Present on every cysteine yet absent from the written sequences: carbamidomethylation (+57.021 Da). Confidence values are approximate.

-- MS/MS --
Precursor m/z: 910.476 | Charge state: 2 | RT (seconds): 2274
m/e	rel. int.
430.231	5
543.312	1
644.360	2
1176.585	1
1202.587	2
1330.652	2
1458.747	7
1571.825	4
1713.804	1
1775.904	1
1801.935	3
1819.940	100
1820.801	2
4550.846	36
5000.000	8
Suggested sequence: TFIKQDNETVTIGPEK (strong, 90%)
Modified residues: none
Chemical formula: C80H130N20O28
Matched intensity: 71%
Bond coverage: 7 of 15
Residues the ladder does not order: T1-F2, D6-V10, G13-K16
Marked peaks:
1819.940	precursor
1458.747	y13
430.231	y4
1571.825	y14
644.360	y6
1202.587	y11
1330.652	y12
1176.585	b10
543.312	y5

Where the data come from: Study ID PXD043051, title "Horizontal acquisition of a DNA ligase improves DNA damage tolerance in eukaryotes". Sample source (organism): Adineta vaga. Sample conditions: material: whole animal soluble protein extract. The proteins were cleaved with trypsin. The experiment used timsTOF Pro as its mass spectrometer.